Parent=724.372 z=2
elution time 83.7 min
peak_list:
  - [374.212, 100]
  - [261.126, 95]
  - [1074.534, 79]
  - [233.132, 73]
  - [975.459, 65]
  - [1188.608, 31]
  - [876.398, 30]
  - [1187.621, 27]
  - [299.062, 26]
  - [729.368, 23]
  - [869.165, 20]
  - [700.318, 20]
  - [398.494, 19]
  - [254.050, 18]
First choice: M[+15.9949]LLVVEEENVEK
Conf.: 90%
Lower-ranked matches: nothing close
Modifications: oxidation on M1
From protein: Phosphoribosylformylglycinamidine synthase subunit PurL (purL, O67691)
Protein positions: 309-320
Taxon: Aquifex aeolicus
Neutral mass: 1446.729 Da
Order not fixed by the main ion series: M1-L2, E6-K12
Peak assignments:
| m/z | ion |
|---|---|
| 233.132 | a2 |
| 261.126 | b2 |
| 374.212 | b3 |
| 876.398 | y7 |
| 975.459 | y8 |
| 1074.534 | y9 |
| 1187.621 | y10 |

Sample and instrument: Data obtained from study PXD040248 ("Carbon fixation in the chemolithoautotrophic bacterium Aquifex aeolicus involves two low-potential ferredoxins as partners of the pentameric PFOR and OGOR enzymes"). This one is from Aquifex aeolicus. Conditions of this sample: strain: VF5; material: cells; medium: SME mineral medium with H2/CO2 and thiosulfate; time: late exponential phase; extract: soluble fraction. Proteins were proteolysed with trypsin. Spectra from Q Exactive, fragmentation method HCD.